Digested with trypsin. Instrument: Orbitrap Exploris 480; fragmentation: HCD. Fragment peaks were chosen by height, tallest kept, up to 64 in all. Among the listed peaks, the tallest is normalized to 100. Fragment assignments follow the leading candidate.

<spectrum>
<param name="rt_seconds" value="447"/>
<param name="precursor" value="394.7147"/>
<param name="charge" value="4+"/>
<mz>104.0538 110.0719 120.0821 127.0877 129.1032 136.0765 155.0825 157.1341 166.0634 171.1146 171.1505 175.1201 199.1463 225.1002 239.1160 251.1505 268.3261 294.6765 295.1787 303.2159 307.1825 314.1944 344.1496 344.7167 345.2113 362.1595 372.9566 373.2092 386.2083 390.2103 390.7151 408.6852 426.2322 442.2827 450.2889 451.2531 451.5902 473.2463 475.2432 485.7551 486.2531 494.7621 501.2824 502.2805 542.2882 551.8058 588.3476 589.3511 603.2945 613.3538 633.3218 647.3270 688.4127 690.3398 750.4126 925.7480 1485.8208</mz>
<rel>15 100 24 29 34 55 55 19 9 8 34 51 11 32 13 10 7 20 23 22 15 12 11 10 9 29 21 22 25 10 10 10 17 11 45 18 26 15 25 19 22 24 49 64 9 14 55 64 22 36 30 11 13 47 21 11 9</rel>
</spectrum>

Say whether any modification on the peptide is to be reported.
No reportable modification.

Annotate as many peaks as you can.
y(1) +R (175.12), y(2) +K (303.22), y(3) +F (450.29), y(4) +Y (613.35), y(4)++ (307.18), y(5) +H (750.41), y(6)++ +T (426.23), y(7)++ +H (494.76), y(10)+++ +HLL (451.25), y(11)++++ +H (372.96), b(2) +SH (225.10), b(3) +H (362.16), b(4) +L (475.24), y(7)-H2O++ (485.76), y(7)-NH3++ (486.25), b(3)-H2O (344.15), b(8)-H2O++ (473.25), p-H2O++++ (390.21), int. HT (239.12), int. HL (251.15), Imm-H (110.07), Imm-F (120.08), Imm-Y (136.08), y(11)++++ 13C (373.21), y(10)+++ 13C (451.59)

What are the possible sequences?
1. SHHLLHTHYFKR - secure